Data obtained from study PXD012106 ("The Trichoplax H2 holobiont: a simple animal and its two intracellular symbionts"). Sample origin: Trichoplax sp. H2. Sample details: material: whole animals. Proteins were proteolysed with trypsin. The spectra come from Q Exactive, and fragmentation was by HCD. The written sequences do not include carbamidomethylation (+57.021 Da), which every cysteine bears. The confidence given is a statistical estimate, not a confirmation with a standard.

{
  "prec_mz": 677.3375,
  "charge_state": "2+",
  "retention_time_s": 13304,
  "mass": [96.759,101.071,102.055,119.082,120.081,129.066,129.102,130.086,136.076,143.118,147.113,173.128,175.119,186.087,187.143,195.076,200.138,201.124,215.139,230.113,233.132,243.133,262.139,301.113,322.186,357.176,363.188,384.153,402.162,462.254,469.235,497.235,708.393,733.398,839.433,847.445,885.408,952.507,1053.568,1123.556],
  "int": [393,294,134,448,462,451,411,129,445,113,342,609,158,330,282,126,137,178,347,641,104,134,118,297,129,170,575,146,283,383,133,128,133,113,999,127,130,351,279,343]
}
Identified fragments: 147.113 -> y1, 262.139 -> y2, 363.188 -> y3, 462.254 -> y4, 708.393 -> y6, 839.433 -> y7, 1053.568 -> y9, 129.066 -> b2, 186.087 -> b3, 301.113 -> b4, 402.162 -> b5, 129.102 -> y1-H2O, 130.086 -> y1-NH3, 384.153 -> b5-H2O, 497.235 -> b6-H2O, 101.071 -> a2, 173.128 -> internal VT-CO, 187.143 -> internal TI-CO, 201.124 -> internal VT, 215.139 -> internal TI, 120.081 -> F immonium
Candidate sequences:
#1 AGGDTIMFVVTDK (99%)
Molecular formula: C59H96N14O20S | Cleavages seen: 10 of 12 | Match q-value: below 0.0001 | Protein: PDZ domain-containing protein (TRIADDRAFT_52081, B3RLQ2) | Position in protein: 465-477 | Observed mass: 1352.660 Da | Order not shown by the fragments: A1-G2, F8-V9